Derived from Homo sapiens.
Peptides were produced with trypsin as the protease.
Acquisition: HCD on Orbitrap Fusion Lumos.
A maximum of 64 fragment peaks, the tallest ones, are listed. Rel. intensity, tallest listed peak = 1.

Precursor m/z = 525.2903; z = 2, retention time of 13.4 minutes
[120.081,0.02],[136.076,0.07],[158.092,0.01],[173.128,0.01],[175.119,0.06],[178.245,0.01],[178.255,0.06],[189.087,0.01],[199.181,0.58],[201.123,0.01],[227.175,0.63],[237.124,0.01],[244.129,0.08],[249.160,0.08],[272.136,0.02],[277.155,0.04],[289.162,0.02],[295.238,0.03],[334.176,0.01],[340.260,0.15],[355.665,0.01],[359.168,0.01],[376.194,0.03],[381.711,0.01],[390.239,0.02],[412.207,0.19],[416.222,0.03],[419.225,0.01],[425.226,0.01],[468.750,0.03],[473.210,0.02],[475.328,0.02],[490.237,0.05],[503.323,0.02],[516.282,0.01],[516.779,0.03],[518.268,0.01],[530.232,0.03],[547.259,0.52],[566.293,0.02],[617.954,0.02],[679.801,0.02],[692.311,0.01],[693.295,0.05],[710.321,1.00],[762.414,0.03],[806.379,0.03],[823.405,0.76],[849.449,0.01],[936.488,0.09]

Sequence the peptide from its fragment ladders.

For precursor m/z 525.2903 and charge 2+: neutral mass 1048.566 Da.

y ladder, read from the C-terminal end, beginning with water plus a proton (19.018):
y1 175.119: +156.101 = R
y2 289.162: +114.043 = N
y3 376.194: +87.032 = S
y4 490.237: +114.043 = N
y5 547.259: +57.022 = G
y6 710.321: +163.062 = Y
y7 823.405: +113.084 = L/I
y8 936.488: +113.083 = L/I
From the end of the y ladder to the whole peptide (MH+): 113.09 = L/I

We read the b series from the N-terminus, starting from a proton (1.007):
b2 227.175: +226.168 = maybe L/I + L/I
b3 340.260: +113.085 = L/I
b4 503.323: +163.063 = Y

Calculated mass 1048.567 Da; matched peptide LLIYGNSNR. Caveat: nothing in these steps tells L from I.

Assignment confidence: 99%
Fragment ions:
* 136.076 = imm Y
* 158.092 = y1-17
* 175.119 = y1
* 199.181 = a2
* 227.175 = b2
* 249.160 = internal IY-28
* 272.136 = y2-17
* 277.155 = internal IY
* 289.162 = y2
* 334.176 = internal IYG
* 340.260 = b3
* 355.665 = y6^2
* 359.168 = y3-17
* 376.194 = y3
* 390.239 = internal LIY
* 412.207 = y7^2
* 468.750 = y8^2
* 473.210 = y4-17
* 475.328 = a4
* 490.237 = y4
* 503.323 = b4
* 516.282 = precursor-18^2
* 516.779 = precursor-17^2
* 530.232 = y5-17
* 547.259 = y5
* 692.311 = y6-18
* 693.295 = y6-17
* 710.321 = y6
* 806.379 = y7-17
* 823.405 = y7
* 936.488 = y8